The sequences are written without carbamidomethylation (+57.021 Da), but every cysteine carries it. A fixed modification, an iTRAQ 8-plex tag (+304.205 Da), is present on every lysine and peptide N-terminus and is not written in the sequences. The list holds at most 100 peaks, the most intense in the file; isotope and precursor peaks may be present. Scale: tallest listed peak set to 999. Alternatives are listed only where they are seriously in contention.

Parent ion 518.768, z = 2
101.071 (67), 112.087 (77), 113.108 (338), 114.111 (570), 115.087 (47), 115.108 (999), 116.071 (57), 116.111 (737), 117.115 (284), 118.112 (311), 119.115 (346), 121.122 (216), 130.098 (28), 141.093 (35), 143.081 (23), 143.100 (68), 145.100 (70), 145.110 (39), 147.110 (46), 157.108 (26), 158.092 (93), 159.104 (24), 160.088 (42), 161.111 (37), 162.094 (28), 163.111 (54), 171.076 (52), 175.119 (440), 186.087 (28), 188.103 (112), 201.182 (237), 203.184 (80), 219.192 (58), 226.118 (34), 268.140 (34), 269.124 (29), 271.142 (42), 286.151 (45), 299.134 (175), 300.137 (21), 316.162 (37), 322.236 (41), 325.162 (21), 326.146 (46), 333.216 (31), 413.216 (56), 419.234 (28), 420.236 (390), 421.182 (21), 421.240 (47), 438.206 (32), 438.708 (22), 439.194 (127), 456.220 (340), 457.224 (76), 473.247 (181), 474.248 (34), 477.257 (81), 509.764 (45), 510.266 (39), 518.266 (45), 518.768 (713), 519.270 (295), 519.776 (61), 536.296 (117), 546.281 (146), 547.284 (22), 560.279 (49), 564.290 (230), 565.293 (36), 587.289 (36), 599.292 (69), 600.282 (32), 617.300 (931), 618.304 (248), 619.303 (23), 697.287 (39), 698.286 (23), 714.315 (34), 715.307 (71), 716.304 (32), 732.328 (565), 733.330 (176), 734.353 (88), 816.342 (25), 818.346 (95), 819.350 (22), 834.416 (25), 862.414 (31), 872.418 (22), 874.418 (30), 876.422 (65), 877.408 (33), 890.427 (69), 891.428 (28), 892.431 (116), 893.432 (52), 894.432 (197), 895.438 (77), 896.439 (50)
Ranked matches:
1) DGSP[Oxidation]GQR: highly likely, 90%
Mods: oxidation on P4; Calculated monoisotopic mass: 1035.5252 Da; Share of listed intensity explained: 72%; Bond coverage: 5 of 6; Source protein: Collagen alpha-1(XIV) chain (COL14A1, Q05707); Location: 1547-1553; Protein's organism: Homo sapiens; Order taken from the database: P4-G5
Fragment assignments:
ion	m/z
reporter	115.108
y6	617.300
reporter	116.111
prec^2	518.768
reporter	114.111
y1	175.119
b1	420.236
reporter	119.115
y4-NH3	456.220
reporter	113.108
reporter	118.112
prec^2 isotope	519.270
reporter	117.115
y6 isotope	618.304
b3	564.290
reporter	121.122
y4	473.247
P[Oxidation]GQ internal	299.134
b3-H2O	546.281
a3	536.296
y1-NH3	158.092
b5	734.353
b2	477.257
Imm-R-NH3	112.087
y4-NH3 isotope	457.224
y6-H2O	599.292
Imm-Q	101.071
prec^2 2nd isotope	519.776
P[Oxidation]G internal	171.076
y5	560.279
b1 isotope	421.240
y2-NH3	286.151
prec-H2O^2	509.764
prec-H2O^2 isotope	510.266
b3 isotope	565.293
y4 isotope	474.248
y6-NH3	600.282
b6	862.414
GQ internal	186.087
y1-H2O	157.108
a6	834.416
P[Oxidation]G-CO internal	143.081
y6 2nd isotope	619.303
b3-H2O isotope	547.284
P[Oxidation]GQ internal isotope	300.137

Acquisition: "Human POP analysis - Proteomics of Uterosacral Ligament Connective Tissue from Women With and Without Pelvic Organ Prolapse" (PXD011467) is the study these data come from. Species: Homo sapiens. Sample conditions: material: uterosacral ligament connective tissue. Proteins were cut into peptides with trypsin. Mass spectrometer used: Q Exactive.